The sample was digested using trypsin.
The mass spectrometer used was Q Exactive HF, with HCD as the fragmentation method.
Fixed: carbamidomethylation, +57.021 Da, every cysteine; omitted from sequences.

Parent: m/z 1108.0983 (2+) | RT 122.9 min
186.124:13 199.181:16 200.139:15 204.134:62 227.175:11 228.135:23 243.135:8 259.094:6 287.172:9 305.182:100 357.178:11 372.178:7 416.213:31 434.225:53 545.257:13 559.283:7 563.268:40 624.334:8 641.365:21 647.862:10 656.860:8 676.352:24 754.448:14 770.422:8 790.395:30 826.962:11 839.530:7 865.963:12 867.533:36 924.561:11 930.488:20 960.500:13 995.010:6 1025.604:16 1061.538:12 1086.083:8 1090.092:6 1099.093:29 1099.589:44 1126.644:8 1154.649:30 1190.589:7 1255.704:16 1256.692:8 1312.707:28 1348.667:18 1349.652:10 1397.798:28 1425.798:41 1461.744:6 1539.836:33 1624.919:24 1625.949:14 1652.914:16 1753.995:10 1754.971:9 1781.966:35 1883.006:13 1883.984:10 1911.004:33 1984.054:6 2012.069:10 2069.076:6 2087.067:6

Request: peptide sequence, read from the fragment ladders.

Precursor m/z 1108.0983 at 2+ works out to 2214.182 Da neutral mass.

The y ladder begins at 19.018 (water plus a proton) and is read from the C-terminus:
y2 204.134: +185.116 = a gap, perhaps G + K
y3 305.182: +101.048 = T
y4 434.225: +129.043 = E
y5 563.268: +129.043 = E
y6 676.352: +113.084 = L/I
y7 790.395: +114.043 = N
y9 960.500: +170.105 = a gap, perhaps A + V, or G + L/I
y10 1061.538: +101.038 = T
y11 1190.589: +129.051 = E
y13 1348.667: +158.078 = a gap, perhaps A + S, or G + T
y14 1461.744: +113.077 = L/I
Whole peptide (MH+) minus the last y ion: 753.45 = an open gap

b series (read from the N-terminus; start 1.007, a proton):
b2 227.175: +226.168 = perhaps L/I + L/I
b 641.365: +414.190 = an open gap
b 754.448: +113.083 = L/I
b 867.533: +113.085 = L/I
b 924.561: +57.028 = G
b 1025.604: +101.043 = T
b 1154.649: +129.045 = E
b 1312.707: +158.058 = a gap, perhaps A + S, or G + T
b 1425.798: +113.091 = L/I
b 1539.836: +114.038 = N
b 1652.914: +113.078 = L/I
b 1781.966: +129.052 = E
b 1911.004: +129.038 = E
b 2012.069: +101.065 = T
b 2069.076: +57.007 = G
Subtract the last b ion from the whole peptide (MH+, less water): 128.10 = K

Between the cleavages of b 1312.707 and y 960.500, by the precursor mass: 57.01 = G

Result: [gap 226.168][gap 414.190]LLGTETGLNLEETGK, incomplete where a mass is shown. Leu and Ile weigh the same, so both are written L.

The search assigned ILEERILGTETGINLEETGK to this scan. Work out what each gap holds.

- IL: calculated 226.168, observed 226.168
- EER: calculated 414.186, observed 414.190
The whole peptide comes to 2214.174 Da, against 2214.182 measured.

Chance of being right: 99%
What each peak is:
| m/z | ion |
|---|---|
| 186.124 | y2-H2O |
| 199.181 | a2 |
| 200.139 | int(IN-CO) |
| 204.134 | y2 |
| 227.175 | b2 |
| 228.135 | int(IN) |
| 243.135 | int(LE) |
| 259.094 | int(EE) |
| 287.172 | y3-H2O |
| 305.182 | y3 |
| 357.178 | int(NLE) |
| 372.178 | int(LEE) |
| 416.213 | y4-H2O |
| 434.225 | y4 |
| 545.257 | y5-H2O |
| 563.268 | y5 |
| 624.334 | b5-NH3 |
| 641.365 | b5 |
| 647.862 | b12-H2O++ |
| 656.860 | b12++ |
| 676.352 | y6 |
| 754.448 | b6 |
| 770.422 | b14++ |
| 790.395 | y7 |
| 826.962 | b15++ |
| 839.530 | a7 |
| 865.963 | y16++ |
| 867.533 | b7 |
| 924.561 | b8 |
| 930.488 | y17++ |
| 960.500 | y9 |
| 995.010 | y18++ |
| 1025.604 | b9 |
| 1061.538 | y10 |
| 1099.093 | parent-H2O++ |
| 1099.589 | parent-NH3++ |
| 1126.644 | a10 |
| 1154.649 | b10 |
| 1190.589 | y11 |
| 1312.707 | b12 |
| 1348.667 | y13 |
| 1397.798 | a13 |
| 1425.798 | b13 |
| 1461.744 | y14 |
| 1539.836 | b14 |
| 1624.919 | a15 |
| 1652.914 | b15 |
| 1781.966 | b16 |
| 1883.006 | a17 |
| 1911.004 | b17 |
| 1984.054 | a18 |
| 2012.069 | b18 |
| 2069.076 | b19 |